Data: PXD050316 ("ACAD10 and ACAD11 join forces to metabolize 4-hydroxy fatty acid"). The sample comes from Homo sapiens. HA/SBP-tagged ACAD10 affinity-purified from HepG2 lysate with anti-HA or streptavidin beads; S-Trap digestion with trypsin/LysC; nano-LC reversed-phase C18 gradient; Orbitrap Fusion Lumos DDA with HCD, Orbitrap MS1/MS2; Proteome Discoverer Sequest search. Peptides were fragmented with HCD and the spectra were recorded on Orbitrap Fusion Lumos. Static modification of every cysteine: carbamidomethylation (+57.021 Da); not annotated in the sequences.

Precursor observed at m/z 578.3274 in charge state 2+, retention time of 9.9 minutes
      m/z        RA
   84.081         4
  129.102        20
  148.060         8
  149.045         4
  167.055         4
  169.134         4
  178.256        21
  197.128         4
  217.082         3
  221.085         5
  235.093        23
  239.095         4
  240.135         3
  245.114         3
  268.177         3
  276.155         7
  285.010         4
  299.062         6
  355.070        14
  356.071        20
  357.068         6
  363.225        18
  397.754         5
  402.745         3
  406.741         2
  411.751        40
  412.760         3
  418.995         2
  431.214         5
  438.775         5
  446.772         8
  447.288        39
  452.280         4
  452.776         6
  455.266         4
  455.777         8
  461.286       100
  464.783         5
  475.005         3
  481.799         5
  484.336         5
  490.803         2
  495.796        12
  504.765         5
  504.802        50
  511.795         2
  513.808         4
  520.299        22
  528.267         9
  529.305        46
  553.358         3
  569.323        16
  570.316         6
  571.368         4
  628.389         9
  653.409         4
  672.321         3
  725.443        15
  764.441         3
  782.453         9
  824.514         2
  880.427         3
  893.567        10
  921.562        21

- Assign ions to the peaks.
  84.081: imm. K-NH3, 148.060: y1, 169.134: PV-CO internal, 197.128: PV internal, 217.082: y2-H2O, 235.093: y2, 268.177: b2-NH3, 363.225: b7++, 402.745: b8-H2O++, 411.751: b8++, 431.214: y4, 452.280: b9-H2O++, 452.776: b9-NH3++, 461.286: b9++, 484.336: b4, 495.796: b10-H2O++, 504.802: b10++, 528.267: y5, 553.358: b5-H2O, 569.323: precursor-H2O++, 571.368: b5, 628.389: b6, 672.321: y7, 725.443: b7, 893.567: a9, 921.562: b9

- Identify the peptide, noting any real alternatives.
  {"KRKASGPPVSE": "firm"}

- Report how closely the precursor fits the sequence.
  The expected m/z is 578.3277, making the error -0.5 ppm.

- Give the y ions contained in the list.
  y1, y2, y4, y5 and y7.

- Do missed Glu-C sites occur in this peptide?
  No missed sites.

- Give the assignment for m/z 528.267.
  For m/z 528.267, the assignment is y5: the last 5 residues (PPVSE), charge 1+.